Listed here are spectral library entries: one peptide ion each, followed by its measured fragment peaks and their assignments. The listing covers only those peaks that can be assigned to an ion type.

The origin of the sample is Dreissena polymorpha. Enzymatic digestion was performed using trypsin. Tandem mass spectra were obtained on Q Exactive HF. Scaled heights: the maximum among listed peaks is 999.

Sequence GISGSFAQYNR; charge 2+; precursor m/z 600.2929
143.1179|999 (a2),
1029.4735|546 (y9),
86.0970|424 (imm(L/I)),
651.3193|374 (y5),
171.1128|287 (b2),
798.3897|269 (y6),
942.4451|245 (y8),
580.2850|189 (y4),
120.0810|188 (imm(F)),
452.2260|171 (y3),
175.1189|165 (y1),
885.4211|154 (y7),
136.0759|141 (imm(Y)),
591.7776|111 (prec-NH3(2+)),
207.1126|78 (internal SF-CO),
145.0612|76 (internal SG),
289.1624|72 (y2),
591.2819|62 (prec-H2O(2+)),
232.0921|53 (internal SGS),
84.0449|53 (imm(Q-NH3)),
1011.4669|51 (y9-H2O),
258.1444|50 (b3),
1012.4447|47 (y9-NH3),
214.0818|46 (internal SGS-H2O),
563.2584|39 (y4-NH3),
235.1081|24 (internal SF),
201.1226|24 (internal IS),
634.2920|24 (y5-NH3),
240.1340|23 (b3-H2O),
435.1993|22 (y3-NH3),
117.0659|20 (internal SG-CO),
87.0558|20 (imm(N)),
101.0715|18 (imm(Q)),
200.1021|16 (internal AQ),
363.1639|16 (internal AQY),
272.1343|16 (y2-NH3),
781.3694|15 (y6-NH3),
347.1705|14 (internal FAQ),
297.1536|13 (b4-H2O),
562.2723|13 (y4-H2O),
158.0925|12 (y1-NH3),
112.0868|12 (imm(R-NH3))
Estimated confidence: 0.99

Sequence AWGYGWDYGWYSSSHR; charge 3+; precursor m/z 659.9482
159.0918|999 (imm(W)),
736.3378|703 (y6),
979.4391|648 (y8),
573.2744|593 (y5),
230.1290|562 (a2),
136.0758|459 (imm(Y)),
1142.5042|451 (y9),
1257.5326|381 (y10),
258.1238|373 (b2),
175.1191|316 (y1),
244.1090|294 (internal WG),
922.4130|240 (y7),
486.2429|206 (y4),
193.0975|204 (internal GY-CO),
216.1133|189 (internal WG-CO),
359.1356|180 (internal GWD),
315.1463|149 (b3),
221.0925|117 (internal GY),
278.1134|88 (internal GYG),
407.1705|86 (internal WGY),
399.2091|84 (y3),
1500.6301|83 (y12),
522.1979|76 (internal YGWD),
719.3132|71 (y6-NH3),
312.1774|68 (y2),
302.1128|67 (internal WD),
251.1027|55 (internal YS),
556.2520|54 (y5-NH3),
464.1921|31 (internal WGYG),
961.4203|31 (y8-H2O),
962.4119|31 (y8-NH3),
336.1185|28 (internal DYG),
223.1066|27 (internal YS-CO),
1240.5043|26 (y10-NH3),
718.3331|26 (y6-H2O),
295.1515|25 (y2-NH3),
571.7510|24 (y9(2+)),
1443.6027|24 (y11),
555.2664|20 (y5-H2O),
1124.4862|18 (y9-H2O),
287.1404|17 (y5(2+))
Estimated confidence: 0.98

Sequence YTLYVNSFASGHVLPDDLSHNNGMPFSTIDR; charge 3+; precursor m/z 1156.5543
835.4323|999 (y7),
360.1920|777 (b3-H2O),
1915.8741|738 (y17),
1251.5814|542 (y11),
247.1077|469 (b2-H2O),
378.2028|343 (b3),
1137.5327|339 (y10),
1023.4933|338 (y9),
958.4351|284 (y17(2+)),
265.1183|270 (b2),
2028.9550|261 (y18),
1388.6405|244 (y12),
513.2710|221 (a4),
1588.7520|216 (y14),
1240.5850|206 (y23(2+)),
1475.6622|196 (y13),
1414.6830|193 (y26(2+)),
1703.7927|163 (y15),
1014.9765|160 (y18(2+)),
1340.6295|148 (b12),
1205.5701|143 (y22(2+) M+1),
1898.8550|139 (y17-NH3),
1439.6893|133 (b13),
591.3127|132 (y5),
1552.7786|131 (b14),
694.8230|126 (y12(2+)),
541.2682|126 (b4),
277.1549|126 (internal LY),
249.1598|122 (internal LY-CO),
381.1865|114 (internal SGHV),
1006.4737|109 (y9-NH3),
949.9304|106 (y17-NH3(2+)),
294.1559|102 (internal GHV),
966.4782|102 (y8),
1406.1512|102 (y26-NH3(2+)),
452.2239|97 (internal LSHN),
686.3165|97 (y12-NH3(2+)),
1464.1942|91 (y27(2+)),
1234.5486|90 (y11-NH3),
852.3914|90 (y15(2+)),
1161.5616|86 (y21(2+)),
1205.0645|85 (y22(2+)),
477.2725|80 (internal TLYV),
282.1204|73 (internal SGH),
1133.0459|69 (y20(2+)),
263.1395|69 (internal YV),
1196.5547|68 (y22-NH3(2+)),
1357.6429|67 (y25(2+)),
622.3210|60 (b5-H2O),
328.1146|59 (internal PDD),
1536.7405|59 (y28-H2O(2+)),
818.4067|58 (y7-NH3),
1314.1143|58 (y24(2+)),
1879.8909|57 (b17),
1120.5115|56 (y10-NH3),
1455.6803|53 (y27-NH3(2+)),
290.1458|53 (y2)
Estimated confidence: 0.99

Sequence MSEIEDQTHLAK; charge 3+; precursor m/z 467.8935
104.0532|999 (imm(M)),
129.1023|810 (y1-H2O),
110.0715|658 (imm(H)),
147.1127|495 (y1),
218.1502|306 (y2),
102.0555|295 (imm(E)),
130.0861|293 (y1-NH3),
941.4688|263 (y8),
812.4254|253 (y7),
101.0713|221 (imm(Q)),
191.0848|219 (a2),
923.4552|180 (y8-H2O),
569.3405|161 (y5),
331.2324|160 (y3),
462.2336|84 (y8-H2O(2+)),
352.1993|80 (internal THL),
680.3757|75 (y6-NH3),
697.4058|72 (y6),
219.0789|70 (b2),
201.1248|63 (y2-NH3),
482.1955|57 (internal DQTH),
1054.5593|54 (y9),
330.1124|53 (b3-H2O),
201.0698|51 (b2-H2O),
276.1678|50 (y5-H2O(2+)),
330.1683|47 (internal SEI)
Estimated confidence: 0.99

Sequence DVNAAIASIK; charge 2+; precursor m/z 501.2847
187.1077|999 (a2),
86.0969|308 (imm(L/I)),
787.4667|214 (y8),
215.1026|155 (b2),
418.2663|141 (y4),
72.0814|128 (imm(V)),
602.3873|127 (y6),
531.3512|112 (y5),
129.1023|110 (y1-H2O),
147.1127|108 (y1),
88.0398|104 (a1),
257.1242|96 (internal NAA),
673.4223|96 (y7),
186.0877|94 (internal NA),
347.2285|90 (y3),
84.0814|88 (imm(K-NH3)),
329.1452|81 (b3),
87.0558|62 (imm(N)),
158.0919|57 (internal NA-CO),
130.0865|54 (y1-NH3),
260.1961|52 (y2),
256.1666|45 (internal AAI),
770.4368|42 (y8-NH3),
254.1498|42 (internal IAS-H2O),
400.1852|38 (b4),
185.1288|34 (internal AI),
370.2085|30 (internal NAAI),
157.1339|29 (internal AI-CO),
343.1962|27 (internal AIAS),
272.1618|11 (internal IAS),
301.1542|11 (a3),
311.1365|11 (b3-H2O),
214.1204|10 (internal VN)
Estimated confidence: 0.99

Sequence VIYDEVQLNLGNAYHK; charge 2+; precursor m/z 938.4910
185.1648|999 (a2),
1029.5469|706 (y9),
916.4644|667 (y8),
213.1597|658 (b2),
408.1392|525 (internal YDE),
1157.6068|488 (y10),
1140.5826|450 (y10-NH3),
689.3390|419 (y6),
279.0980|405 (internal YD),
284.1718|397 (y2),
136.0758|396 (imm(Y)),
507.2083|367 (internal YDEV),
1256.6765|349 (y11),
802.4201|283 (y7),
620.2934|261 (b5),
344.1448|233 (internal DEV),
245.0774|229 (internal DE),
1663.8164|224 (y14),
266.1607|215 (y2-H2O),
129.1024|209 (y1-H2O),
1500.7346|195 (y13),
447.2352|187 (y3),
1385.7190|182 (y12),
518.2744|157 (y4),
491.2470|155 (b4),
521.2206|152 (internal IYDE),
899.4407|141 (y8-NH3),
1012.5197|136 (y9-NH3),
632.3152|125 (y5),
301.1310|120 (internal YH),
719.3603|109 (b6),
392.1836|106 (internal IYD),
592.2957|101 (a5),
228.1347|96 (internal VQ),
147.1128|93 (y1),
602.2847|91 (b5-H2O),
1367.6969|88 (y12-H2O),
251.1030|85 (internal YD-CO),
229.1196|79 (internal EV),
1483.7188|50 (y13-NH3),
376.2234|50 (b3),
201.1231|47 (internal EV-CO),
249.1609|43 (internal IY-CO),
472.2030|41 (internal DEVQ),
277.1539|39 (internal IY),
742.3588|36 (y13-NH3(2+)),
372.1635|35 (internal AYH),
130.0865|34 (y1-NH3),
1240.6381|34 (y11-NH3 M+1),
1239.6447|33 (y11-NH3)
Estimated confidence: 0.90